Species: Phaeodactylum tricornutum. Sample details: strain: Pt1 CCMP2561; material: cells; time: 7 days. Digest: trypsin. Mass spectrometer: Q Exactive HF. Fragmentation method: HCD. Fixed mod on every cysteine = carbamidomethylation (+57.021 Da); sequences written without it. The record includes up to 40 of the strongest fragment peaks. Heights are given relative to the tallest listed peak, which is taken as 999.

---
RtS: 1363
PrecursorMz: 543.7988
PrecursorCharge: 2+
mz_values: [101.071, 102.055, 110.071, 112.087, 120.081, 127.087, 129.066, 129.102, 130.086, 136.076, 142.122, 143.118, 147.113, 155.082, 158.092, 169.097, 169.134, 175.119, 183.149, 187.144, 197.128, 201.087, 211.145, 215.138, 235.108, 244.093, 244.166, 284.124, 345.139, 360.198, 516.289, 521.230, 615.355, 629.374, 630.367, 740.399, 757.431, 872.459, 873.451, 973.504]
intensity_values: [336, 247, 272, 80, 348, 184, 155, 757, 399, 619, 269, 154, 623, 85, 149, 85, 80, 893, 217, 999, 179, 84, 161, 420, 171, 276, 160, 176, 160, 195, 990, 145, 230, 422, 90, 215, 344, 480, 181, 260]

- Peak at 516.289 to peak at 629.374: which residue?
  A gap of 113.085 fits leucine or isoleucine (L/I), residue mass 113.084.

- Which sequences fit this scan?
  ITDQLGVNAR (confidence 0.99)

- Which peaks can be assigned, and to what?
  imm(Q)	101.071
imm(R-NH3)	112.087
y1-NH3+	158.092
y1+	175.119
a2+	187.144
b2-H2O+	197.128
b2+	215.138
int. DQ	244.093
int. TDQ	345.139
y3+	360.198
y5+	516.289
y6+	629.374
y7-NH3+	740.399
y7+	757.431
y8+	872.459
y9+	973.504

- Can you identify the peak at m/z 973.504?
  m/z 973.504 is identified as y9+, representing the last 9 residues (TDQLGVNAR), charge 1+.